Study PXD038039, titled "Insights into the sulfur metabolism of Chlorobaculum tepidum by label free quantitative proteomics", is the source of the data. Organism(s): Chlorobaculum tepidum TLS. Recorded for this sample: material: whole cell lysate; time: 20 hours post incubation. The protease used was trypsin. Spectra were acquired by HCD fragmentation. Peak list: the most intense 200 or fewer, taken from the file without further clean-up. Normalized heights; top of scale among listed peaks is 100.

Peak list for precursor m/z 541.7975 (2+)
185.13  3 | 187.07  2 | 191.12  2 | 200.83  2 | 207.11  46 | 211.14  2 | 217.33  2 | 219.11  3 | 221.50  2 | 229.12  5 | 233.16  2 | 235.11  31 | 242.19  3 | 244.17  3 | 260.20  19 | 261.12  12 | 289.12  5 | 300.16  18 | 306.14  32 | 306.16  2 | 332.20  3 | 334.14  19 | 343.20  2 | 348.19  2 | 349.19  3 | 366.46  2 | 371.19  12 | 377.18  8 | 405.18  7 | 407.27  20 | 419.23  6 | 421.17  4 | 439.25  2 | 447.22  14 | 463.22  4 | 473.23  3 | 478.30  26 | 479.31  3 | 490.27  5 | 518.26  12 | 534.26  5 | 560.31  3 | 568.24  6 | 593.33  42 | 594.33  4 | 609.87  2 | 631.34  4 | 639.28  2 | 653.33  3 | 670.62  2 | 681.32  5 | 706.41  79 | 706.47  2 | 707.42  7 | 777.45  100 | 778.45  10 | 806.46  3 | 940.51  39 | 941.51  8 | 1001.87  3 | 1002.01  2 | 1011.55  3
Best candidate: AAYAIDAFLK
Reliability: secure
Mods: none; Monoisotopic mass: 1081.5808 Da; Explained intensity: 85%; Bond coverage: 8 of 9; Residues whose order the peaks leave open: L9-K10
Identified fragments: 185.13 [int AI]; 187.07 [int DA]; 191.12 [int AF-CO]; 207.11 [int AY-CO]; 219.11 [int AF]; 229.12 [int ID]; 235.11 [int AY]; 242.19 [y2-H2O]; 260.20 [y2]; 300.16 [int AID]; 306.14 [b3]; 332.20 [int AFL]; 334.14 [int DAF]; 348.19 [int YAI]; 349.19 [a4]; 371.19 [int AIDA]; 377.18 [b4]; 407.27 [y3]; 419.23 [int AYAI]; 447.22 [int IDAF]; 463.22 [int YAID]; 478.30 [y4]; 479.31 [y4 13C]; 490.27 [b5]; 593.33 [y5]; 594.33 [y5 13C]; 706.41 [y6]; 707.42 [y6 13C]; 777.45 [y7]; 778.45 [y7 13C]; 940.51 [y8]; 941.51 [y8 13C]; 1011.55 [y9]